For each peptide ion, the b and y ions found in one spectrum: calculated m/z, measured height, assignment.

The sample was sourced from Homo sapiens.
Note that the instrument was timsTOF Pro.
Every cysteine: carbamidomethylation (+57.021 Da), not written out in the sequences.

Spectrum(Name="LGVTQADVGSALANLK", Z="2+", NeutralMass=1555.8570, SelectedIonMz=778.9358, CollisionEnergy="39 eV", peak_mz=[260.197, 371.229, 374.240, 445.277, 499.287, 558.361, 570.325, 629.398, 685.352, 716.430, 773.452, 784.420, 841.441, 872.520, 987.547, 999.511, 1058.584, 1183.632, 1186.643, 1287.690], rel=[53, 83, 32, 92, 31, 36, 33, 41, 19, 39, 100, 37, 17, 27, 52, 18, 18, 6, 15, 32], ann=["y2", "b4", "y3", "y4", "b5", "y5", "b6", "y6", "b7", "y7", "y8", "b8", "b9", "y9", "y10", "b11", "y11", "b13", "y12", "y13"])

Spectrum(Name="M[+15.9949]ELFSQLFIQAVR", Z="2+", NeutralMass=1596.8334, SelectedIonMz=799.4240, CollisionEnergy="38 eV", peak_mz=[274.187, 277.085, 345.224, 390.169, 473.283, 537.238, 586.367, 624.270, 733.436, 752.328, 846.520, 865.412, 974.578, 1012.481, 1061.610, 1208.679, 1253.623, 1321.763, 1450.805], rel=[40, 46, 27, 100, 52, 47, 39, 38, 54, 34, 35, 33, 14, 38, 49, 37, 12, 11, 29], ann=["y2", "b2", "y3", "b3", "y4", "b4", "y5", "b5", "y6", "b6", "y7", "b7", "y8", "b8", "y9", "y10", "b10", "y11", "y12"])

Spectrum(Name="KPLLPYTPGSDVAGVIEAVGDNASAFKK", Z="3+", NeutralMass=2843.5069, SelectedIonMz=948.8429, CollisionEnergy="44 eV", peak_mz=[226.155, 275.208, 339.239, 452.323, 469.241, 518.775, 549.376, 554.293, 580.345, 585.314, 618.815, 634.848, 651.382, 670.366, 675.357, 698.877, 712.439, 724.891, 748.411, 753.402, 765.425, 804.953, 813.487, 869.475, 880.452, 904.993, 937.474, 939.484, 1016.521, 1036.542, 1067.045, 1107.579, 1133.092, 1169.620, 1197.103, 1236.622, 1268.688, 1339.726, 1349.706, 1349.708], rel=[7, 34, 32, 100, 20, 46, 18, 27, 8, 12, 40, 35, 32, 33, 46, 48, 24, 40, 47, 30, 25, 32, 41, 34, 42, 26, 25, 27, 18, 6, 6, 15, 13, 12, 41, 53, 13, 27, 24, 18], ann=["b2", "y2", "b3", "b4", "y9 2+", "y10 2+", "b5", "y11 2+", "y5", "b11 2+", "y12 2+", "b12 2+", "y6", "b13 2+", "y13 2+", "b14 2+", "b6", "y14 2+", "b15 2+", "y15 2+", "y7", "b16 2+", "b7", "b17 2+", "y8", "b18 2+", "y9", "y19 2+", "y21 2+", "y10", "y22 2+", "y11", "b23 2+", "b11", "y24 2+", "y12", "b12", "b13", "y13", "b27 2+"])

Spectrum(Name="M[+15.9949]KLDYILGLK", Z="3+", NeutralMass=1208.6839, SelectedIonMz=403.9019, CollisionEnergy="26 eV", peak_mz=[260.197, 276.138, 317.218, 389.222, 430.302, 504.249, 543.386, 667.312, 706.450, 780.396], rel=[67, 52, 75, 52, 100, 25, 27, 43, 32, 48], ann=["y2", "b2", "y3", "b3", "y4", "b4", "y5", "b5", "y6", "b6"])

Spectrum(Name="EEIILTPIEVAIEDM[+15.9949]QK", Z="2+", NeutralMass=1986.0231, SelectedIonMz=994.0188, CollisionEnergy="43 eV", peak_mz=[259.092, 372.177, 422.207, 485.261, 598.345, 666.276, 699.392, 779.360, 796.445, 850.398, 949.466, 1078.509, 1288.645, 1389.693], rel=[43, 36, 28, 100, 46, 45, 39, 42, 50, 38, 32, 20, 40, 31], ann=["b2", "b3", "y3", "b4", "b5", "y5", "b6", "y6", "b7", "y7", "y8", "y9", "y11", "y12"])

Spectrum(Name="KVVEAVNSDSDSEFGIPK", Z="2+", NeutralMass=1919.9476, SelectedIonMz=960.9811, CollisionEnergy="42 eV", peak_mz=[228.171, 244.166, 327.239, 414.271, 456.282, 527.319, 561.340, 626.387, 690.382, 740.430, 777.414, 827.462, 892.441, 942.489, 979.473, 1029.521, 1094.500, 1144.548, 1181.532, 1295.575, 1360.623, 1394.643, 1465.681, 1507.691, 1677.797, 1693.792], rel=[78, 67, 58, 62, 77, 59, 72, 100, 29, 65, 44, 22, 9, 41, 9, 10, 14, 64, 10, 9, 10, 48, 9, 28, 24, 34], ann=["b2", "y2", "b3", "y4", "b4", "b5", "y5", "b6", "y6", "b7", "y7", "b8", "y8", "b9", "y9", "b10", "y10", "b11", "y11", "y12", "b13", "y13", "y14", "b14", "b16", "y16"])